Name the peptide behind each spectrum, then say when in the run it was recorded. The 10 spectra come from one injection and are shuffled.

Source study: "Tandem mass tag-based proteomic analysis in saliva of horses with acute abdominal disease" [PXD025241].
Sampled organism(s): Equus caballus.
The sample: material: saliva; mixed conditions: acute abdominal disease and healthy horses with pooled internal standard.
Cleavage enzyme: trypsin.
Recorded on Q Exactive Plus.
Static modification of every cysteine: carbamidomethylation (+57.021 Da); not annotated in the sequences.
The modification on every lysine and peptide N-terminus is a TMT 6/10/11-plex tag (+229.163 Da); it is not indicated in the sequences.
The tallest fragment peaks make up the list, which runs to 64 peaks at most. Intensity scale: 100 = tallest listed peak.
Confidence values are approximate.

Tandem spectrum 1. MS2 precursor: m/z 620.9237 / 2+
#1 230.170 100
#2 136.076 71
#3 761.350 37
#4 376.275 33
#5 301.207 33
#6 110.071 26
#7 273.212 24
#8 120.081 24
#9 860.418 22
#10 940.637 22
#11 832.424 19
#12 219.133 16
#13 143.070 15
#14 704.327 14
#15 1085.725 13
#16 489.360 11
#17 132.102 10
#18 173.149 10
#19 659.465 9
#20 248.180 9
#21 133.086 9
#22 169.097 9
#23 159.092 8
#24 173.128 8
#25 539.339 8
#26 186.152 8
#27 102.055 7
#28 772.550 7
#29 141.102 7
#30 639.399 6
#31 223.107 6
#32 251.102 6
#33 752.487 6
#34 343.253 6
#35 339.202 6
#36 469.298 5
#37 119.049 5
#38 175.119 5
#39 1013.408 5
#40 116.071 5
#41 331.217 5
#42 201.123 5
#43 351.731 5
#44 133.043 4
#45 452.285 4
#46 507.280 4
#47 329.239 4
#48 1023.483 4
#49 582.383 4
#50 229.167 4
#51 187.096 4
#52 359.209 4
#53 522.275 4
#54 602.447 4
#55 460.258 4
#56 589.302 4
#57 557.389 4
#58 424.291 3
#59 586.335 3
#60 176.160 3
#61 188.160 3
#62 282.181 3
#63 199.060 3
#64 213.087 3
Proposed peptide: APALGLIK - high, 99%
Interpreted peaks: 230.17 -> whole tag | 376.28 -> y_1 | 301.21 -> b_1 | 273.21 -> a_1 | 940.64 -> y_7 | 489.36 -> y_2 | 659.47 -> y_4 | 772.55 -> y_5 | 639.40 -> b_5 | 752.49 -> b_6 | 339.20 -> PALG internal | 469.30 -> b_3 | 452.29 -> PALGL internal | 582.38 -> b_4 | 602.45 -> y_3 | 282.18 -> PAL internal
tR = 82.2 min

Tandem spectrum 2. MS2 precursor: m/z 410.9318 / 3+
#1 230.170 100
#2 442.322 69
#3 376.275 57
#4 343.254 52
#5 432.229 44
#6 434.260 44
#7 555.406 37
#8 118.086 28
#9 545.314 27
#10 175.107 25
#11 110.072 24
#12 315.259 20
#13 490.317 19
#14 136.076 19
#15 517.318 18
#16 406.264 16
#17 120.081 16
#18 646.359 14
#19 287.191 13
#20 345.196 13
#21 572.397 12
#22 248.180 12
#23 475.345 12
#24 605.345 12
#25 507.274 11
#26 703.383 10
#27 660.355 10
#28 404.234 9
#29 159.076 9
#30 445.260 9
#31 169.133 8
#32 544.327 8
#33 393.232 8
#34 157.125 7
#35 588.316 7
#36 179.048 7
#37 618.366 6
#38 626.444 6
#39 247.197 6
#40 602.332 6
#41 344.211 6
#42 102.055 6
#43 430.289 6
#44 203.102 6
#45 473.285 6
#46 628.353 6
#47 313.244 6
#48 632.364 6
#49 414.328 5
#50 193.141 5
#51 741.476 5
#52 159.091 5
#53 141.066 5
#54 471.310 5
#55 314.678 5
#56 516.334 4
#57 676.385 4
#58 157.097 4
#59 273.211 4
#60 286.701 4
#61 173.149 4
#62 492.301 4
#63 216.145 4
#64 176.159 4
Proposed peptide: IVLADNK - high, 99%
Interpreted peaks: 230.17 -> whole tag | 442.32 -> b_2 | 376.28 -> y_1 | 343.25 -> b_1 | 555.41 -> b_3 | 315.26 -> a_1 | 490.32 -> y_2 | 605.35 -> y_3 | 588.32 -> y_3-NH3 | 626.44 -> b_4 | 414.33 -> a_2 | 741.48 -> b_5 | 676.39 -> y_4
tR = 69.7 min

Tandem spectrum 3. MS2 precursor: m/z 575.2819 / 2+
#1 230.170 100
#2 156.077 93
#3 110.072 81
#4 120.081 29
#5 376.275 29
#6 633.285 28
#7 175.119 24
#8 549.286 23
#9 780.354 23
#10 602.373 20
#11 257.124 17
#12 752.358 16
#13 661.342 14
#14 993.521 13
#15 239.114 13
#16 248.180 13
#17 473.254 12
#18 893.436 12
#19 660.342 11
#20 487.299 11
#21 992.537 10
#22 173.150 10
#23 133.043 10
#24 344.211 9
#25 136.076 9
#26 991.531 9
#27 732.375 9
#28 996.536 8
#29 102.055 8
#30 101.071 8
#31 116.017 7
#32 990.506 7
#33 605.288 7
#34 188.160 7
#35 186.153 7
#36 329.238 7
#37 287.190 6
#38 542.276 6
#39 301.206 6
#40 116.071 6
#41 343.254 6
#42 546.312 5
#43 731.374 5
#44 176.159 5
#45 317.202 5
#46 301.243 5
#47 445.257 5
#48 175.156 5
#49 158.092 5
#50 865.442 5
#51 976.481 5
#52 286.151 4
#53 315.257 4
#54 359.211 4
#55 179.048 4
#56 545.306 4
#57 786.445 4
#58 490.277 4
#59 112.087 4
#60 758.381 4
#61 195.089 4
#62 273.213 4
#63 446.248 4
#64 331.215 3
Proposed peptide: NECFLTH - high, 98%
Interpreted peaks: 230.17 -> whole tag | 156.08 -> y_1 | 110.07 -> Imm-H | 120.08 -> Imm-F | 633.29 -> b_3 | 780.35 -> b_4 | 257.12 -> y_2 | 752.36 -> a_4 | 239.11 -> y_2-H2O | 473.25 -> b_2 | 893.44 -> b_5 | 133.04 -> Imm-C(cam) | 344.21 -> b_1 | 102.06 -> Imm-E | 605.29 -> a_3 | 445.26 -> a_2 | 865.44 -> a_5 | 976.48 -> b_6-H2O
tR = 62.0 min

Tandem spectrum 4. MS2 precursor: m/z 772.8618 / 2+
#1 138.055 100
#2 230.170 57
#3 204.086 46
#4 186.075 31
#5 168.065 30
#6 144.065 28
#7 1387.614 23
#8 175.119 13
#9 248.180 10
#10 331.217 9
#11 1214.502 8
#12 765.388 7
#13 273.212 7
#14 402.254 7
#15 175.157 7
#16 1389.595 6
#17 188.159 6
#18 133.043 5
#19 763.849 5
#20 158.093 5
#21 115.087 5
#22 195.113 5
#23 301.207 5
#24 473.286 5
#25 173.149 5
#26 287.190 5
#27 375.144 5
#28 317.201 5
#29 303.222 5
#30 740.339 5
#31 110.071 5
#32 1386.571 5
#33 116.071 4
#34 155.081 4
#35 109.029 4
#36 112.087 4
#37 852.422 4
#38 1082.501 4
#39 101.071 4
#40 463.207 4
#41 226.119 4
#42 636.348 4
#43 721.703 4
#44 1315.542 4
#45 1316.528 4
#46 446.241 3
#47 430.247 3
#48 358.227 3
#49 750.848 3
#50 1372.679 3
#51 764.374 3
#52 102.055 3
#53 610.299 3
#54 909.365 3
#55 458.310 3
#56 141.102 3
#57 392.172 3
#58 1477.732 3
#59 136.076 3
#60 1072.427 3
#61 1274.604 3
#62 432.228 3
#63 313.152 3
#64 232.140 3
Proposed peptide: TAAYESTEACGR - high, 99%
Interpreted peaks: 230.17 -> whole tag | 175.12 -> y_1 | 331.22 -> b_1 | 1214.50 -> y_11 | 765.39 -> b_5 | 402.25 -> b_2 | 133.04 -> Imm-C(cam) | 763.85 -> precursor-H2O++ | 158.09 -> y_1-NH3 | 473.29 -> b_3 | 375.14 -> y_3-NH3 | 303.22 -> a_1 | 112.09 -> Imm-R-NH3 | 852.42 -> b_6 | 1082.50 -> b_8 | 463.21 -> y_4 | 636.35 -> b_4 | 102.06 -> Imm-E | 909.37 -> y_8 | 392.17 -> y_3 | 136.08 -> Imm-Y | 1072.43 -> y_9 | 232.14 -> y_2
tR = 47.8 min

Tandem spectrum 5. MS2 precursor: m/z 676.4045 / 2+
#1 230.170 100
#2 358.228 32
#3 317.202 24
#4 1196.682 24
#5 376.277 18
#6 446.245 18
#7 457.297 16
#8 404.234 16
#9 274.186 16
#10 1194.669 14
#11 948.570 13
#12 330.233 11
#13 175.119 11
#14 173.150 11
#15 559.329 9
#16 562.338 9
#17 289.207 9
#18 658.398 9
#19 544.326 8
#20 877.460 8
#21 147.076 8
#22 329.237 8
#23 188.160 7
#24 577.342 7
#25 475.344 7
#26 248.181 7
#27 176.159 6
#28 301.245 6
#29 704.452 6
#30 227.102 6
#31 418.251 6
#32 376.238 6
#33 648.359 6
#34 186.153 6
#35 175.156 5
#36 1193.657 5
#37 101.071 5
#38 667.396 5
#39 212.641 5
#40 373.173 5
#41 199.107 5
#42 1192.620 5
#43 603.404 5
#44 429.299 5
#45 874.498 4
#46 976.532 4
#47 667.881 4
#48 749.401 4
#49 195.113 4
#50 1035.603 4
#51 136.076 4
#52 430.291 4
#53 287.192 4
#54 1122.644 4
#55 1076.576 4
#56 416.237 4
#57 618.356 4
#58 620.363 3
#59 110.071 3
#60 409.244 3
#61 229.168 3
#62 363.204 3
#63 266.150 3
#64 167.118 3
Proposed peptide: SSPFTQVK - high, 99%
Interpreted peaks: 230.17 -> whole tag | 317.20 -> b_1 | 376.28 -> y_1 | 404.23 -> b_2 | 948.57 -> y_6 | 289.21 -> a_1 | 877.46 -> b_6 | 475.34 -> y_2 | 704.45 -> y_4 | 376.24 -> a_2 | 648.36 -> b_4 | 101.07 -> Imm-Q | 667.40 -> precursor-H2O++ | 603.40 -> y_3 | 976.53 -> b_7 | 667.88 -> precursor-NH3++ | 749.40 -> b_5 | 1035.60 -> y_7 | 620.36 -> a_4
tR = 67.3 min

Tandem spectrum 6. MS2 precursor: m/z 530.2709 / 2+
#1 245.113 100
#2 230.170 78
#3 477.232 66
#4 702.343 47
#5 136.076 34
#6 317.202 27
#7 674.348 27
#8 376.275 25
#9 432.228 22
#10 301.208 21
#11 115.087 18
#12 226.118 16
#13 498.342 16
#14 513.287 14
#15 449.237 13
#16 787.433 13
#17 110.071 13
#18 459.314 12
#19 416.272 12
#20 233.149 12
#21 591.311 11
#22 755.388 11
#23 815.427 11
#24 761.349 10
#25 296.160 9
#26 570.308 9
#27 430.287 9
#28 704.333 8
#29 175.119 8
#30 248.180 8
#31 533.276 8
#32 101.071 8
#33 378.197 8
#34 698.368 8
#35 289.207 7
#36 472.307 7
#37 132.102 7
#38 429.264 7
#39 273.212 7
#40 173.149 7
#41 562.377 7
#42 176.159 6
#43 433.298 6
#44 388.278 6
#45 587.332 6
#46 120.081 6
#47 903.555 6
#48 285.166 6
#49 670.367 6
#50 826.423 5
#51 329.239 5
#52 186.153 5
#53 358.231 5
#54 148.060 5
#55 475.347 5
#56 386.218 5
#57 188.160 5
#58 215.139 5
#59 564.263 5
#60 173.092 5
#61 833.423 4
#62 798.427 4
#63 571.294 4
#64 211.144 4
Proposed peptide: SCPQLPE - fairly high, 95%
Interpreted peaks: 245.11 -> y_2 | 230.17 -> whole tag | 477.23 -> b_2 | 702.34 -> b_4 | 317.20 -> b_1 | 674.35 -> a_4 | 449.24 -> a_2 | 787.43 -> a_5 | 815.43 -> b_5 | 101.07 -> Imm-Q | 289.21 -> a_1 | 148.06 -> y_1
tR = 64.6 min

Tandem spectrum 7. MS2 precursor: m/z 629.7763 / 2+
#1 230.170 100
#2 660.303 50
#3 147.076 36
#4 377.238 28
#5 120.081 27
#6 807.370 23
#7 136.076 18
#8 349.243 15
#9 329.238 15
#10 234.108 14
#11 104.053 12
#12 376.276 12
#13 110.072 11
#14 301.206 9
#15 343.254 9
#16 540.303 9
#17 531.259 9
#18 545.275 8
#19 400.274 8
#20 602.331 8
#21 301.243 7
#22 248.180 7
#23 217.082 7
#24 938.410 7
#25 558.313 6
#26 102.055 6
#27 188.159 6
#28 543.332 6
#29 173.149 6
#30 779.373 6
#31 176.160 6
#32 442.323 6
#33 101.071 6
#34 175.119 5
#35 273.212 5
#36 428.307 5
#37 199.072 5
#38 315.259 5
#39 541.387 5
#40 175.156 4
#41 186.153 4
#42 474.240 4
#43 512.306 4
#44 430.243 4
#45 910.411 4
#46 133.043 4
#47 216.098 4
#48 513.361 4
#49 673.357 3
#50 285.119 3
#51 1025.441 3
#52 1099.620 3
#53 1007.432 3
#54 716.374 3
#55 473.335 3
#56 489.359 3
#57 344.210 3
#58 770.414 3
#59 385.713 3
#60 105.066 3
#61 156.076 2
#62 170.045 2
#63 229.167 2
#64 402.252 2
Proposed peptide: AEDDFMSSQ - high, 99%
Interpreted peaks: 230.17 -> whole tag | 660.30 -> b_4 | 147.08 -> y_1 | 120.08 -> Imm-F | 807.37 -> b_5 | 234.11 -> y_2 | 104.05 -> Imm-M | 301.21 -> b_1 | 545.28 -> b_3 | 217.08 -> y_2-NH3 | 938.41 -> b_6 | 102.06 -> Imm-E | 779.37 -> a_5 | 101.07 -> Imm-Q | 273.21 -> a_1 | 910.41 -> a_6 | 216.10 -> y_2-H2O | 1025.44 -> b_7 | 1007.43 -> b_7-H2O | 402.25 -> a_2
tR = 73.9 min

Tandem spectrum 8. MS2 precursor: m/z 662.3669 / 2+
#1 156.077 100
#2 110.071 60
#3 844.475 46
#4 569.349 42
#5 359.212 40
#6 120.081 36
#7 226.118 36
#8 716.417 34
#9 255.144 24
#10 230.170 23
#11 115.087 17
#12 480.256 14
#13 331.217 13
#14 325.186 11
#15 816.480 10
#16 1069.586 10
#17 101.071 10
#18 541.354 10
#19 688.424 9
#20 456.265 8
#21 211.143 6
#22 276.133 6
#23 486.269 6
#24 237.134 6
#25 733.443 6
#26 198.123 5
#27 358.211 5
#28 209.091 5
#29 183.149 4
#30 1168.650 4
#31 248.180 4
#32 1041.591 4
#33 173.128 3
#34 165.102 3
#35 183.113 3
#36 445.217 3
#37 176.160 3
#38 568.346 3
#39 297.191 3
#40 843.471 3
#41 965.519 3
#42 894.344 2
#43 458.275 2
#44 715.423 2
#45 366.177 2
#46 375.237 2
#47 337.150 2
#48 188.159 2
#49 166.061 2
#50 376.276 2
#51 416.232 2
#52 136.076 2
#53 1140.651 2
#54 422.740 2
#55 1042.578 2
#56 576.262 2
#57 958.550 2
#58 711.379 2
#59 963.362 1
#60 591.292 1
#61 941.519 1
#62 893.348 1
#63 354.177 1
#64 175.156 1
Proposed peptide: EPLFQPQVH - high, 99%
Interpreted peaks: 156.08 -> y_1 | 110.07 -> Imm-H | 844.48 -> b_5 | 569.35 -> b_3 | 359.21 -> b_1 | 120.08 -> Imm-F | 226.12 -> QP internal | 716.42 -> b_4 | 255.14 -> y_2 | 230.17 -> whole tag | 480.26 -> y_4 | 331.22 -> a_1 | 325.19 -> PQV internal | 816.48 -> a_5 | 1069.59 -> b_7 | 101.07 -> Imm-Q | 541.35 -> a_3 | 688.42 -> a_4 | 456.27 -> b_2 | 211.14 -> PL internal | 276.13 -> FQ internal | 486.27 -> PLFQ internal | 237.13 -> y_2-H2O | 198.12 -> QP-CO internal | 358.21 -> PLF internal | 183.15 -> PL-CO internal | 1168.65 -> b_8 | 1041.59 -> a_7 | 965.52 -> y_8 | 366.18 -> y_3-NH3 | 711.38 -> PLFQPQ internal | 591.29 -> y_5-NH3 | 941.52 -> b_6 | 354.18 -> QPQ internal
tR = 73.3 min

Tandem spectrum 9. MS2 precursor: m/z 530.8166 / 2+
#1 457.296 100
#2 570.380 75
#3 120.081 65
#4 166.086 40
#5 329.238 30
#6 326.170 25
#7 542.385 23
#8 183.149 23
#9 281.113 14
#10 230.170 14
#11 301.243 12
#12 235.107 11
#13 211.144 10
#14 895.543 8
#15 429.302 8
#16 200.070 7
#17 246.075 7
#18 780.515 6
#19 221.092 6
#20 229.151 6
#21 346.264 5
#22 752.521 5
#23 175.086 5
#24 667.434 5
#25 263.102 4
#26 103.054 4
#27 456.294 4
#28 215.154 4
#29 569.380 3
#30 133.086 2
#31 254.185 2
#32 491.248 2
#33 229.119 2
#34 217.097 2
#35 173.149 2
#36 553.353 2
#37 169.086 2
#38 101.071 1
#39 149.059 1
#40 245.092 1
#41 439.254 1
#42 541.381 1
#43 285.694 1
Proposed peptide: VQLPLDF - high, 99%
Interpreted peaks: 457.30 -> b_2 | 570.38 -> b_3 | 120.08 -> Imm-F | 166.09 -> y_1 | 329.24 -> b_1 | 326.17 -> PLD internal | 542.39 -> a_3 | 183.15 -> LP-CO internal | 281.11 -> y_2 | 230.17 -> whole tag | 301.24 -> a_1 | 211.14 -> LP internal | 895.54 -> b_6 | 429.30 -> a_2 | 780.52 -> b_5 | 752.52 -> a_5 | 667.43 -> b_4 | 263.10 -> y_2-H2O | 491.25 -> y_4 | 229.12 -> LD internal | 553.35 -> b_3-NH3 | 101.07 -> Imm-Q | 439.25 -> LPLD internal
tR = 108.5 min

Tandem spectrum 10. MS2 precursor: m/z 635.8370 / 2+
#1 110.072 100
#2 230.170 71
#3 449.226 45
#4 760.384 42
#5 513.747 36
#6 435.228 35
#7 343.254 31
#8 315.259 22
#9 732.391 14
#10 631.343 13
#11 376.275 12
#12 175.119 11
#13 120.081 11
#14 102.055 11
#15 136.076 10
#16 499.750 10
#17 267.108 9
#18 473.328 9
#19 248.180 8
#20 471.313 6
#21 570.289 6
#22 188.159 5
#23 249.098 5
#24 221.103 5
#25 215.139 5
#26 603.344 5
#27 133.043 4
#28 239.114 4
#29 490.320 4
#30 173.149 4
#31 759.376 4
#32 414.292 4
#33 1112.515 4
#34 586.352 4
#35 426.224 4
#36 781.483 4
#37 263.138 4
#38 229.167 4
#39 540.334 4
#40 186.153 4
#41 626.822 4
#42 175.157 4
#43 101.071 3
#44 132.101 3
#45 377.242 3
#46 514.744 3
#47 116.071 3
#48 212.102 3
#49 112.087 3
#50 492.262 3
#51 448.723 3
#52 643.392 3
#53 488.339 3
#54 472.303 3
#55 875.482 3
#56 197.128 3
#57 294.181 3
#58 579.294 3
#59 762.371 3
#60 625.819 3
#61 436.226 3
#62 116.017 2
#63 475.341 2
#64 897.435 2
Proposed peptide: IAGCEHELL - high, 99%
Interpreted peaks: 110.07 -> Imm-H | 230.17 -> whole tag | 449.23 -> b_6++ | 760.38 -> b_5 | 513.75 -> b_7++ | 343.25 -> b_1 | 315.26 -> a_1 | 732.39 -> a_5 | 631.34 -> b_4 | 102.06 -> Imm-E | 267.11 -> EH internal | 471.31 -> b_3 | 570.29 -> b_8++ | 249.10 -> EH-H2O internal | 603.34 -> a_4 | 133.04 -> Imm-C(cam) | 239.11 -> EH-CO internal | 414.29 -> b_2 | 132.10 -> y_1
tR = 75.0 min